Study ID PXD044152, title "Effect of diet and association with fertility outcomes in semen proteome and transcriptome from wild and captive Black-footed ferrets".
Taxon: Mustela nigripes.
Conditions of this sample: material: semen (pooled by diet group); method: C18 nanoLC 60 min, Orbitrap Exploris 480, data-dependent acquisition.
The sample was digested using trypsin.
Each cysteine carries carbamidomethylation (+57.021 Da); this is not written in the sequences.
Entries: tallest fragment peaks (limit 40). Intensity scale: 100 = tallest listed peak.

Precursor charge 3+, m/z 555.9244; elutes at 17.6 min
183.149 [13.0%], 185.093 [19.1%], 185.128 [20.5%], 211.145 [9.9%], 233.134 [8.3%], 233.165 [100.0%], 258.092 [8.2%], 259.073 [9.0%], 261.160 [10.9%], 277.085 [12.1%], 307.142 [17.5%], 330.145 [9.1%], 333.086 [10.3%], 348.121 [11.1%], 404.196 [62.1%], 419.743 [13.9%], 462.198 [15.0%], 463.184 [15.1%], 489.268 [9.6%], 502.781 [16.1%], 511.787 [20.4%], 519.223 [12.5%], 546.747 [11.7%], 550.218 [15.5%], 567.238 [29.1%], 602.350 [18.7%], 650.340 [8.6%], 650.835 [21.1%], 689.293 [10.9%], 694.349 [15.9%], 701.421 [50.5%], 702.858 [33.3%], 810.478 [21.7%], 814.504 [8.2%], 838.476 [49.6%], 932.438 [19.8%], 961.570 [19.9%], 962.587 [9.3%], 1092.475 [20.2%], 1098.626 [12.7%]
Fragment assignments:
y(2) +CK	307.14
y(3) +P	404.20
y(4) +D	519.22
y(8)	932.44
y(9) +C	1092.48
y(9)^2+	546.75
b(2) +LA	185.13
int. CGD	333.09
int. AEM[+15.9949]	348.12
Best hit: LAEM[+15.9949]ICGDLKDPCK (prob. 0.90)
Chemical formula: C68H116N18O24S3
Mass error: -3.5 ppm
Intensity explained: 23%
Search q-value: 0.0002